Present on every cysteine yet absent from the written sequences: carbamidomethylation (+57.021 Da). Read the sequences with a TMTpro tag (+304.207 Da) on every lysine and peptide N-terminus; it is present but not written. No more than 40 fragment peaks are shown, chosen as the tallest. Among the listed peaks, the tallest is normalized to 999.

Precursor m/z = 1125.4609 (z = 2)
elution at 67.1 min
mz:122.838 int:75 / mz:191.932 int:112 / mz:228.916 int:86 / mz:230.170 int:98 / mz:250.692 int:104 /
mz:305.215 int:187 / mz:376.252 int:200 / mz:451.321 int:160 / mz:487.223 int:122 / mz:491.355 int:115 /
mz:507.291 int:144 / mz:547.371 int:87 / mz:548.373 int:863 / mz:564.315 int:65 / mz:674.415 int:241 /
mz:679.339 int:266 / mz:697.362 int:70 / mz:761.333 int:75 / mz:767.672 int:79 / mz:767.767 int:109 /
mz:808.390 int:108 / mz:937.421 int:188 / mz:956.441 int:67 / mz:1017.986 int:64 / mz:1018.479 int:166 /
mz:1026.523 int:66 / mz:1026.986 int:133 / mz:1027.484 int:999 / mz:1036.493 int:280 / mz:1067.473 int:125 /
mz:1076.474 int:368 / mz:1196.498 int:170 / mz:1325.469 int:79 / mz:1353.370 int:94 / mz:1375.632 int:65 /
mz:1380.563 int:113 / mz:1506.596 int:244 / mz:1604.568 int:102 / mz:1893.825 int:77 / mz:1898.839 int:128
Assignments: whole tag = 305.215 | b1 = 376.252 | y1 = 451.321 | b2 = 507.291 | y2 = 548.373 | b3 = 564.315 | y4-H3PO4 = 674.415 | b4 = 679.339 | y3-H2O = 697.362 | b5 = 808.390 | b6 = 937.421 | y6-H3PO4 = 956.441 | p-H3PO4++ = 1076.474 | b9 = 1196.498 | b11-H3PO4 = 1380.563 | b13-H3PO4 = 1604.568
Peptide call: AMGDEESGDS[Phospho]DGS[Phospho]PK
Conf.: 98%
Next best: none
Modifications: phosphorylation on S10 and phosphorylation on S13
Error: -0.9 ppm
Cleavages seen: 9 of 14
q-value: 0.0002
Protein: Disks large-associated protein 3 (Dlgap3, Q6PFD5)
Position in protein: 398-412
Taxon: Mus musculus
Precursor neutral mass: 2248.907 Da
Order not shown by the fragments: S7-D9, S10-S13

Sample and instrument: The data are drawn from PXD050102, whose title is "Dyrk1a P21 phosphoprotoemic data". Species: Mus musculus. The sample: material: whole brain; time: postnatal day 21; extract: phosphopeptide immunoaffinity enrichment. The proteins were cleaved with trypsin. Note that the data were acquired on Orbitrap Fusion with HCD fragmentation.